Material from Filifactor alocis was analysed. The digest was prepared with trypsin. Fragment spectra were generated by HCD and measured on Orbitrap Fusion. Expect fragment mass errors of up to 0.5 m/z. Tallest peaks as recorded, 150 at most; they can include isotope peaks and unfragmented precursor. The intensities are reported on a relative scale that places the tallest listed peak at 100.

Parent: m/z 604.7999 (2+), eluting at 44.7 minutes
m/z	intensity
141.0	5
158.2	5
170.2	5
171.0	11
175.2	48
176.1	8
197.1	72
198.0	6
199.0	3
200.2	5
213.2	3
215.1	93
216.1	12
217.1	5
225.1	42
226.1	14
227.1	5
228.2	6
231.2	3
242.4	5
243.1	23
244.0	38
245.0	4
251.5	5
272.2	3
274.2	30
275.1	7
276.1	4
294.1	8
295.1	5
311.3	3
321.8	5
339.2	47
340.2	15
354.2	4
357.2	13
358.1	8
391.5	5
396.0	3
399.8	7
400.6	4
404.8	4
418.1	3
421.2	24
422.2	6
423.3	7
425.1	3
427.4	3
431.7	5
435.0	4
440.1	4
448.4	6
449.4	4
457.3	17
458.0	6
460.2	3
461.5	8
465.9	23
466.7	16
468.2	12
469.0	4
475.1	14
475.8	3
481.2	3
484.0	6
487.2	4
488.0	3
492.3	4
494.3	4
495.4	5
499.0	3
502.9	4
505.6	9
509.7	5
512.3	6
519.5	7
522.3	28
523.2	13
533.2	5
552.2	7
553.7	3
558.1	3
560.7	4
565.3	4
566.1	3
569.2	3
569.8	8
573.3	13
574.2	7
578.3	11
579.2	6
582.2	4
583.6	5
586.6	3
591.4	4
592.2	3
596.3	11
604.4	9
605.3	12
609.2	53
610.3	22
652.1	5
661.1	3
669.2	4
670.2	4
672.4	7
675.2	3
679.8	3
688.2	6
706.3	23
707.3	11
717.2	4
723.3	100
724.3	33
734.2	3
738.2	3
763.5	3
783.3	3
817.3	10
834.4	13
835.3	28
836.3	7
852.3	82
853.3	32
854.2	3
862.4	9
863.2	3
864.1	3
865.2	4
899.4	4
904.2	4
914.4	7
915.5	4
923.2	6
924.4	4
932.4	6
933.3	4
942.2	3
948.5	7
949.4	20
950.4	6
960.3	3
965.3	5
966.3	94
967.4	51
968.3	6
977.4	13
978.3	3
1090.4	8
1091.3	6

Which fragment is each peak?
175.2 y1, 274.2 y2, 421.2 y3, 522.3 y4, 609.2 y5, 723.3 y6, 852.3 y7, 966.3 y8, 243.1 b2, 357.2 b3, 706.3 y6-NH3, 834.4 y7-H2O, 835.3 y7-NH3, 949.4 y8-NH3, 225.1 b2-H2O, 339.2 b3-H2O, 468.2 b4-H2O, 582.2 b5-H2O, 669.2 b6-H2O, 215.1 a2, 422.2 y3 13C, 523.2 y4 13C, 610.3 y5 13C, 707.3 y6-NH3 13C, 724.3 y6 13C, 836.3 y7-NH3 13C, 853.3 y7 13C, 950.4 y8-NH3 13C, 967.4 y8 13C

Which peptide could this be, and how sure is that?
- ELNENSTFVR	99%

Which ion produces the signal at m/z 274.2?
The identity of the m/z 274.2 peak is y2: the last 2 residues (VR), charge 1+.

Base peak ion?
mz=723.3; ion=y6; description=the last 6 residues (NSTFVR), charge 1+

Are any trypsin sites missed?
No missed sites.